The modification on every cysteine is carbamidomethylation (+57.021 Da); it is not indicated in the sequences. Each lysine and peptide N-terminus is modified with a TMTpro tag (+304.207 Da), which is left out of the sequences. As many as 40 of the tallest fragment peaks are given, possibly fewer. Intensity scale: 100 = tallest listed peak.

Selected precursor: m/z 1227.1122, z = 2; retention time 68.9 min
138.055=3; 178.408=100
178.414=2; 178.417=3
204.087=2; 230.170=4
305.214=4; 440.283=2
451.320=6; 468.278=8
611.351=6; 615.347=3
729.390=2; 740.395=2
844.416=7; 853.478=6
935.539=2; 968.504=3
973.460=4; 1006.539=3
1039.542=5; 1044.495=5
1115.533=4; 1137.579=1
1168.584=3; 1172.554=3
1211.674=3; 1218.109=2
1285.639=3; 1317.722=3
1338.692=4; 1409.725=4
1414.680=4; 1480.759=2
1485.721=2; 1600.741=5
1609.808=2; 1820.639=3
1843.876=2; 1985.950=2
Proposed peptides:
1) YFGGDEAAGLEADLECK, probability 0.99
Elemental formula: C95[13C]14H167N21[15N]4O36S; Precursor error: +0.9 ppm; Intensity explained: 44%; Backbone bonds with an ion: 15 of 16; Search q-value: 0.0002; Species: Homo sapiens; Observed mass: 2452.210 Da; Termini: one end was not made by the enzyme; Order not shown by the fragments: none
Peaks accounted for: {"b1": 468.278, "b5": 844.416, "y4": 853.478, "y2": 611.351, "y1": 451.320, "b7": 1044.495, "y6": 1039.542, "b13": 1600.741, "y9": 1338.692, "b8": 1115.533, "b6": 973.460, "cleaved tag": 305.214, "y10": 1409.725, "b11": 1414.680, "y5": 968.504, "b9": 1172.554, "b10": 1285.639, "y7": 1168.584, "b2": 615.347, "y3": 740.395, "a1": 440.283, "parent-18^2+": 1218.109, "y11": 1480.759, "y16": 1985.950, "y12": 1609.808, "b12": 1485.721, "b4": 729.390}

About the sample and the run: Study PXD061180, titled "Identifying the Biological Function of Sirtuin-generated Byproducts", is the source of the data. Organism: Homo sapiens. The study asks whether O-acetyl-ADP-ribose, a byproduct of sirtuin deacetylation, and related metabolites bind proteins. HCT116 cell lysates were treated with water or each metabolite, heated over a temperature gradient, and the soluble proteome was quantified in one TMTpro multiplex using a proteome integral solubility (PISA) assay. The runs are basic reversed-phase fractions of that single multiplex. Recorded for this sample: strain: HCT116; material: cell lysate; extract: soluble fraction after 48-58 °C heat gradient; multiplexed treatments: water control, O-acetyl-ADP-ribose, ADP-ribose, nicotinamide, NAD, AMP (1 mM each). Digested with trypsin. Instrument = Orbitrap Fusion Lumos; fragmentation = HCD.